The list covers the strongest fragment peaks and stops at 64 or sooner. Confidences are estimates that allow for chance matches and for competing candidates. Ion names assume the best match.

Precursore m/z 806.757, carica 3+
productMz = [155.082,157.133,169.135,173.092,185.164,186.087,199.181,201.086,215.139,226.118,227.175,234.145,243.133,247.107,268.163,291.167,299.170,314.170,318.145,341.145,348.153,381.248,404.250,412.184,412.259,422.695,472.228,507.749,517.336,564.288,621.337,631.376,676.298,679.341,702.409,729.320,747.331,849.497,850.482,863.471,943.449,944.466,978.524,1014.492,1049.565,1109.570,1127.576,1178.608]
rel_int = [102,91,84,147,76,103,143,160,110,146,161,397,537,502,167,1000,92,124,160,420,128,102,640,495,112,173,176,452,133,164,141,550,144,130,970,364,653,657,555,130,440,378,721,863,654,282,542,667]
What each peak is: {"y2": 234.15, "y3": 291.17, "y4": 404.25, "y5": 517.34, "y6": 631.38, "y7": 702.41, "y9": 978.52, "y10": 1049.57, "y11": 1178.61, "b6": 676.30, "b7": 747.33, "b9": 943.45, "b10": 1014.49, "b11": 1127.58, "y17-NH3^2+": 863.47, "b2-H2O": 247.11, "b3-H2O": 318.15, "b7-H2O": 729.32, "b11-H2O": 1109.57, "TA-H2O internal": 155.08, "TA internal": 173.09, "AN internal": 186.09, "LL-CO internal": 199.18, "EA internal": 201.09, "LE-CO internal": 215.14, "PQ internal": 226.12, "LL internal": 227.18, "LE internal": 243.13, "ANL internal": 299.17, "LEA internal": 314.17, "PQD internal": 341.15, "PVAL internal": 381.25, "APQD internal": 412.18, "ANLL internal": 412.26}
Candidate: YTAPQDAPVALLEAEFANLLGSK
Probability: 0.99
Chemical formula: C110H172N26O35
Calculated monoisotopic mass: 2417.2478 Da
Share of listed intensity explained: 79%
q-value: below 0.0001
Protein: Aminotransferase, DegT/DnrJ/EryC1/StrS family (SPO1295, Q5LTW5)
Residues: 59-81
Measured neutral mass: 2417.249 Da
Order not fixed by the main ion series: Y1-D6, P8-V9, E15-F16, S22-K23

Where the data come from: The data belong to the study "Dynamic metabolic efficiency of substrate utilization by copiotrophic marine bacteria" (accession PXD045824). Organisms in this study: Alteromonas macleodii and Ruegeria pomeroyi DSS-3. Sample details: strain: DSS-3; material: cells; medium: acetate. Proteins were cut into peptides with trypsin. Instrument for these spectra: Orbitrap Fusion.